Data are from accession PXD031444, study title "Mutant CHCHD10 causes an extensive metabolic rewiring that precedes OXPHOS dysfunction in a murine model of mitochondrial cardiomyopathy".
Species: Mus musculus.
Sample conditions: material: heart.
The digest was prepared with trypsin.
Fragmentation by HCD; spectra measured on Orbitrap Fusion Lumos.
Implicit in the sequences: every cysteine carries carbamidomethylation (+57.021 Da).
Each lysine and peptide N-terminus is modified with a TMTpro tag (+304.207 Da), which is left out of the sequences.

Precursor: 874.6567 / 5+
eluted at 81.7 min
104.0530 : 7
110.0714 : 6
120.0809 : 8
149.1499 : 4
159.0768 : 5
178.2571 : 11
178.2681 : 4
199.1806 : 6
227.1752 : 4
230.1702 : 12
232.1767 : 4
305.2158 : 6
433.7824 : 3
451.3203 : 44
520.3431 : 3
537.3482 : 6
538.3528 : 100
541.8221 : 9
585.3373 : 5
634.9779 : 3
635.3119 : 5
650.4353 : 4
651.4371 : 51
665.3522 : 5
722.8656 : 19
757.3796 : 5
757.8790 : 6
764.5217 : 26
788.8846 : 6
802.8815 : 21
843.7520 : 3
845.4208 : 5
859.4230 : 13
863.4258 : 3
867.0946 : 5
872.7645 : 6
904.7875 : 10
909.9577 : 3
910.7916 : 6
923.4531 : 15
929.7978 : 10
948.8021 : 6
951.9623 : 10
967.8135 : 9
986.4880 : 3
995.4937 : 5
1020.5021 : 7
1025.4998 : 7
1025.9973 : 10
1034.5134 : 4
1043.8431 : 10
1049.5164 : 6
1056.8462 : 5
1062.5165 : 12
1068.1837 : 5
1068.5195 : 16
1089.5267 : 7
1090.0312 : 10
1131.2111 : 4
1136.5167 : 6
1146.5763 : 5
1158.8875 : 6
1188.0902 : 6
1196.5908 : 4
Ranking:
- KESESCDCLQGFQLTHSLGGGTGSGMGTLLISK selected as M+1, fairly confident, 90%
PTMs: only the fixed ones
Formula: C167[13C]21H310N44[15N]6O61S3
Bonds covered: 19 of 32
Order not fixed by the main ion series: K1-E2, S3-E4, L14-T15, L18-G25, M26-L29
Explained peaks: y2 at 538.3528; y3 at 651.4371; y1 at 451.3203; y4 at 764.5217; b8 2+ at 802.8815; b7 2+ at 722.8656; b25 3+ isotope at 1068.5195; b10 2+ at 923.4531; b9 2+ at 859.4230; b11 2+ at 951.9623; b12 2+ isotope at 1025.9973; b13 2+ isotope at 1090.0312; b4 2+ at 541.8221; imm F at 120.0809; imm M at 104.0530; b12 2+ at 1025.4998; b13 2+ at 1089.5267; imm H at 110.0714; tag ion at 305.2158; internal-LL-CO at 199.1806; b15-NH3 2+ at 1188.0902; b17 3+ at 872.7645; b5 2+ at 585.3373; b25 3+ at 1068.1837; internal-GT at 159.0768; b6 2+ at 665.3522; internal-LL at 227.1752; b15 2+ at 1196.5908; y2-H2O at 520.3431; b16 3+ at 843.7520; b2 2+ at 433.7824